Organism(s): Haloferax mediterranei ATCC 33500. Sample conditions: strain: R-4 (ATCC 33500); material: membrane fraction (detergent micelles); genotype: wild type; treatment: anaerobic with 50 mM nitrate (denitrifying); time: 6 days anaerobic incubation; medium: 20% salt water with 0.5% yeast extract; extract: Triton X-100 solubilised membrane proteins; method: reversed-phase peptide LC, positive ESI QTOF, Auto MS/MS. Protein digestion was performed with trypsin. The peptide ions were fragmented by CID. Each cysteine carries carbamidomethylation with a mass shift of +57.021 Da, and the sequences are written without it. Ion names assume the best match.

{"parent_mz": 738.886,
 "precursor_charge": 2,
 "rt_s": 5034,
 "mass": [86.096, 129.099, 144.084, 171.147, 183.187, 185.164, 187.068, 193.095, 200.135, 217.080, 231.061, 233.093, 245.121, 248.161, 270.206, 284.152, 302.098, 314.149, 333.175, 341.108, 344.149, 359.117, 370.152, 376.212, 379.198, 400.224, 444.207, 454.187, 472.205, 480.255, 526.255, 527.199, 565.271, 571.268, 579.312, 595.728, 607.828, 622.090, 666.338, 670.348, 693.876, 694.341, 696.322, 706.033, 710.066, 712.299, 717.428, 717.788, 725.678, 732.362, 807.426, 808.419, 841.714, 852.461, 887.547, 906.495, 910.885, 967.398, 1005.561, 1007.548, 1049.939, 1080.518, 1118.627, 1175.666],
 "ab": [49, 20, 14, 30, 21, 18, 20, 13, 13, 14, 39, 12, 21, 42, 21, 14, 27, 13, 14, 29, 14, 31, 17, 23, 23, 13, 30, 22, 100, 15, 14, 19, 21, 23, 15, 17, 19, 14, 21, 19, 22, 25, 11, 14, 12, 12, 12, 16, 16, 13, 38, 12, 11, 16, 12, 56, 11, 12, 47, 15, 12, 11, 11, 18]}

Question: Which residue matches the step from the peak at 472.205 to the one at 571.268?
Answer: Observed 99.063, residue mass 99.068, matched to valine (V).

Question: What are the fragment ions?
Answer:
y2 +TK	248.16
y3 +M	379.20
y4 +T	480.26
y5 +V	579.31
y6 +D	694.34
y7 +L	807.43
y8 +V	906.50
y9 +V	1005.56
y10 +L	1118.63
y11 +G	1175.67
b2 +DD	231.06
b3 +A	302.10
b4 +G	359.12
b5 +L	472.21
b6 +V	571.27
b7 +V	670.35
b4-H2O	341.11
b5-H2O	454.19
a5	444.21
int(TM)	233.09
imm L/I	86.10

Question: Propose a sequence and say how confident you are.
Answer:
  DDAGLVVLDVTMTK, firm

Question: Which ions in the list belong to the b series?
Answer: b2, b3, b4, b5, b6 and b7.

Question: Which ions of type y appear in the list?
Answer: y2, y3, y4, y5, y6, y7, y8, y9, y10 and y11.